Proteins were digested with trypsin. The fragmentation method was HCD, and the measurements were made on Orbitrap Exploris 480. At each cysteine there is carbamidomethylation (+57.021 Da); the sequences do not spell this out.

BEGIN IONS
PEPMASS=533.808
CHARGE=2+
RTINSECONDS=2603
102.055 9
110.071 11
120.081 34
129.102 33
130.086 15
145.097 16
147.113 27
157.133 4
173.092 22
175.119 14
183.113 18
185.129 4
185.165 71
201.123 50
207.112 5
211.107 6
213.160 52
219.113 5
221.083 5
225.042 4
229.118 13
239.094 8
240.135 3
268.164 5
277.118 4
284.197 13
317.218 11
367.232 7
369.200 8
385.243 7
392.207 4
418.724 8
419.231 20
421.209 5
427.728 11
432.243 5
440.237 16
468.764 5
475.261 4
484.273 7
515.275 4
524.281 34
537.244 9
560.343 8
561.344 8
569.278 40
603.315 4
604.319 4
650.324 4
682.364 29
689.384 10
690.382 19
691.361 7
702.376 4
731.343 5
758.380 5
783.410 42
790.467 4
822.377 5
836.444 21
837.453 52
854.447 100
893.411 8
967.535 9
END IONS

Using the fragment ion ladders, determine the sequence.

From precursor m/z 533.808 and charge 2+, the neutral mass comes to 1065.601 Da.

y ladder, starting at 19.018 for water plus a proton, read from the C-terminus:
y1 175.119: +156.101 = R
y3 369.200: +194.081 = perhaps G + H (order unknown)
y4 440.237: +71.037 = A
y5 569.278: +129.041 = E
y6 682.364: +113.086 = L/I
y7 783.410: +101.046 = T
y8 854.447: +71.037 = A
y9 967.535: +113.088 = L/I
Step from the final y ion to the whole peptide (MH+): 99.07 = V

b-ion series, N-terminus onward, starting at 1.007 (a proton):
b2 213.160: +212.153 = perhaps L/I + V (order unknown)
b3 284.197: +71.037 = A
b4 385.243: +101.046 = T

Putting the steps together: VLATLEA[194.081]R. This is not a full sequence. L is written for L/I.

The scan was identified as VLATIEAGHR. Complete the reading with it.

- GH: calculated 194.080, observed 194.081
Peptide mass: 1065.593 Da (calculated).

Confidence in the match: 90%
Annotation:
102.055 → imm. E
110.071 → imm. H
145.097 → internal AT-CO
157.133 → internal LA-CO
173.092 → internal AT
175.119 → y1
185.129 → internal LA
185.165 → a2
213.160 → b2
284.197 → b3
367.232 → b4-H2O
369.200 → y3
385.243 → b4
392.207 → y7++
418.724 → y8-H2O++
427.728 → y8++
440.237 → y4
475.261 → y9-H2O++
484.273 → y9++
569.278 → y5
682.364 → y6
783.410 → y7
836.444 → y8-H2O
854.447 → y8
967.535 → y9
Another precursor seems to contribute: EVFEKDGIK (2+), giving y1 147.113, b2 229.118, y3 317.218, y4 432.243, y5 560.343, y6 689.384